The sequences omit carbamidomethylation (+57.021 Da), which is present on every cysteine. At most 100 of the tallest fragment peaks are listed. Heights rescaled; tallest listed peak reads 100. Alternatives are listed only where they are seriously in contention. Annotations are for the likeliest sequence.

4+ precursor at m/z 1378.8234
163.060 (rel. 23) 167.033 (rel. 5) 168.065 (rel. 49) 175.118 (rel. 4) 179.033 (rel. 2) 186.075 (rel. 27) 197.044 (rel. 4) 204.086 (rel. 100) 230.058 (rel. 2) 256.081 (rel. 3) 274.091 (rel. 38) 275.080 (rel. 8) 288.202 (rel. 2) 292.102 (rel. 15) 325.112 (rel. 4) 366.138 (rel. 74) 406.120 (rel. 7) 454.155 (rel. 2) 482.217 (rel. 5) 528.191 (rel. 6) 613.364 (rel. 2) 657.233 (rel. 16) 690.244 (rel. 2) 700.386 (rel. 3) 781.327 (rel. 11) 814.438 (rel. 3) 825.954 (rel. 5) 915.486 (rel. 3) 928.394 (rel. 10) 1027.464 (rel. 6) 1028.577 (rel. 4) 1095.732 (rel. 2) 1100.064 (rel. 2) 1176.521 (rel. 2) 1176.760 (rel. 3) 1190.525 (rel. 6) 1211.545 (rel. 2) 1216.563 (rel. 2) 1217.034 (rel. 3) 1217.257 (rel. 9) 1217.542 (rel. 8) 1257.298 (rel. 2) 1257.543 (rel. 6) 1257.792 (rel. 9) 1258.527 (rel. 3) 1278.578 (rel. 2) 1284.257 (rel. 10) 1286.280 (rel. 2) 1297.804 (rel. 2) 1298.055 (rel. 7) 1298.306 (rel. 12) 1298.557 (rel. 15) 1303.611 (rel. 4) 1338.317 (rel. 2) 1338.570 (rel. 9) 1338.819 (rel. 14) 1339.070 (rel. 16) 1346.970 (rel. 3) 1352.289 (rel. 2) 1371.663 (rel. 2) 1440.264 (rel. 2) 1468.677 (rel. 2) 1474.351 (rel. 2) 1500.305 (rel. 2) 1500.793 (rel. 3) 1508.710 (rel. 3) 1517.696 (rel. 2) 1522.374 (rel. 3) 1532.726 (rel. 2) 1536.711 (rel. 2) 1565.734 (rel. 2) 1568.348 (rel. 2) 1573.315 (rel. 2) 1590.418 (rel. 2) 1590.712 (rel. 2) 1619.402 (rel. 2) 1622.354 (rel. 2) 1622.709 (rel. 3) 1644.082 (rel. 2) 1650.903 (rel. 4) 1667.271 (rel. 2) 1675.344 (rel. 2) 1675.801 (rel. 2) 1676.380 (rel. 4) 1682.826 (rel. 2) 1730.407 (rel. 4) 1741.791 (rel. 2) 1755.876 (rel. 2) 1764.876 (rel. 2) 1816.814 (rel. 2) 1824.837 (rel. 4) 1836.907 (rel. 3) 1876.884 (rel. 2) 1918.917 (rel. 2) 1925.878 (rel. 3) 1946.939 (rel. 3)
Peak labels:
168.065	HexNAc-2H2O
175.118	y1
186.075	HexNAc-H2O
204.086	HexNAc
275.080	b2
366.138	HexHexNAc
406.120	b3
482.217	y3
528.191	Hex2HexNAc
781.327	y6
928.394	y7
1027.464	y8
1100.064	y18++
1190.525	y9
1216.563	Y0+++
1284.257	Y1+++
1303.611	y10
1371.663	y23++
1517.696	b27-NH3++
1925.878	Y1++
Likeliest peptide: CNMINGTDGDSFHPLITKDEVLYVFPSDFCR with an N-glycan of about 1865 Da, composition not settled
Estimated confidence: highly likely
Competing matches: none found

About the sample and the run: The proteins underwent trypsin digestion. Peptides were fragmented with HCD.